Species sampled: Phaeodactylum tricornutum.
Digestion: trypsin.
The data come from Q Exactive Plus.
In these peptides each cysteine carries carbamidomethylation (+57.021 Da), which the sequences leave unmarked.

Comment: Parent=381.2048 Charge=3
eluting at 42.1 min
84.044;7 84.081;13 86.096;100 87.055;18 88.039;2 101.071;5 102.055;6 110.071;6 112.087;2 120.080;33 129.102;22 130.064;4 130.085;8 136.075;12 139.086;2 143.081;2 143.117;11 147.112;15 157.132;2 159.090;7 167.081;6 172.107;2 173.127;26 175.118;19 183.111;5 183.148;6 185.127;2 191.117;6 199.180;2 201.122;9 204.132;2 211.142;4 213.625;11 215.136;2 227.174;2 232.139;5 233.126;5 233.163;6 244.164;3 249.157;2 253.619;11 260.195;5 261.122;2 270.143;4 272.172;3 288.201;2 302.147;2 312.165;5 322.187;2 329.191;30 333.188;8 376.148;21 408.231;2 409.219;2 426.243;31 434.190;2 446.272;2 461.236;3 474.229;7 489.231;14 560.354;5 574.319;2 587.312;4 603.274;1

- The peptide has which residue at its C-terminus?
  Arginine, written R.

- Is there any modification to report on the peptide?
  No reportable modification.

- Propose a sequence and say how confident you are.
  LPYDLNPPGR
Reliability: 99%

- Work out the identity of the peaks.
  m/z 86.096: immonium L/I
m/z 87.055: immonium N
m/z 88.039: immonium D
m/z 112.087: immonium R-NH3
m/z 136.075: immonium Y
m/z 175.118: y1
m/z 183.148: a2
m/z 211.142: b2
m/z 213.625: y4++
m/z 232.139: y2
m/z 233.126: int PY-CO
m/z 261.122: int PY
m/z 312.165: y3-NH3
m/z 329.191: y3
m/z 376.148: int PYD
m/z 408.231: y4-H2O
m/z 409.219: y4-NH3
m/z 426.243: y4
m/z 461.236: a4
m/z 489.231: b4
m/z 603.274: int PYDLN

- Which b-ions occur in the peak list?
  b2 and b4.

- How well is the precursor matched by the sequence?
  m/z calculated: 381.2049. Resulting error: -0.2 ppm.